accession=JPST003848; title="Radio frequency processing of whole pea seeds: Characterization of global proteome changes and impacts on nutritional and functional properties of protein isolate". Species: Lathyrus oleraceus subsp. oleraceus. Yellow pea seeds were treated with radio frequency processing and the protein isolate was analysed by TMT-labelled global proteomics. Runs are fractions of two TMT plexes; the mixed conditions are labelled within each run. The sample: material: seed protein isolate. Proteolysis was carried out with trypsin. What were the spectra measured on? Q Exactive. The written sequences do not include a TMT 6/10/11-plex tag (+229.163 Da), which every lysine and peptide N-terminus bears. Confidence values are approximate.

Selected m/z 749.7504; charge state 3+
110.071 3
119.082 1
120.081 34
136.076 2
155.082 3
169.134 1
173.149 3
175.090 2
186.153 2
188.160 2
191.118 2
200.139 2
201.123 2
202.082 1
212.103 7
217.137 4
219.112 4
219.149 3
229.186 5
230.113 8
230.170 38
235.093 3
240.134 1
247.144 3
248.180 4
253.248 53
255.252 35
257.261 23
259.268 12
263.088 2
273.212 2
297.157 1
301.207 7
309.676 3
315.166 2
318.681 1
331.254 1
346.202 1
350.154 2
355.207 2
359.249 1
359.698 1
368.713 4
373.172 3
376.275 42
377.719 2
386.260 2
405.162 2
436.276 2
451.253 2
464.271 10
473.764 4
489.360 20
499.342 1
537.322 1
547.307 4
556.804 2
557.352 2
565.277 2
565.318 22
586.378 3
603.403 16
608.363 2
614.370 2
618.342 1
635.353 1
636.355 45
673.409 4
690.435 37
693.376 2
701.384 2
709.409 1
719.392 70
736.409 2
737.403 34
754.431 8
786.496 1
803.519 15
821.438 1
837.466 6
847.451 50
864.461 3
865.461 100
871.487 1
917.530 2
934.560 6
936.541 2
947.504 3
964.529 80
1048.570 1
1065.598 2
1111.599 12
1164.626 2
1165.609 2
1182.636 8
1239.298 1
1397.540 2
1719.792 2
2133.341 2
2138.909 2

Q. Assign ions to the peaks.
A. 376.275 y1; 489.360 y2; 603.403 y3; 690.435 y4; 803.519 y5; 934.560 y6; 1065.598 y7; 301.207 b1; 464.271 b2; 565.318 b3; 636.355 b4; 737.403 b5; 865.461 b6; 964.529 b7; 1111.599 b8; 1182.636 b9; 359.249 y1-NH3; 586.378 y3-NH3; 673.409 y4-NH3; 786.496 y5-NH3; 917.530 y6-NH3; 1048.570 y7-NH3; 547.307 b3-H2O; 618.342 b4-H2O; 719.392 b5-H2O; 847.451 b6-H2O; 947.504 b7-NH3; 1164.626 b9-H2O; 1165.609 b9-NH3; 273.212 a1; 436.276 a2; 537.322 a3; 608.363 a4; 709.409 a5; 837.466 a6; 936.541 a7; 191.118 int. FA-CO; 201.123 int. LS; 202.082 int. SN; 212.103 int. TQ-H2O; 219.112 int. FA; 219.149 int. VF-CO; 230.113 int. TQ; 235.093 int. MM-CO; 247.144 int. VF; 263.088 int. MM; 297.157 int. LSN-H2O; 315.166 int. LSN; 350.154 int. FAM; 120.081 F immonium; 136.076 Y immonium; 230.170 intact tag

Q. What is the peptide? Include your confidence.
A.
1. AYTATQVFAMMLSNLK | 99%

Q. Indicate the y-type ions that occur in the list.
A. y1, y2, y3, y4, y5, y6 and y7.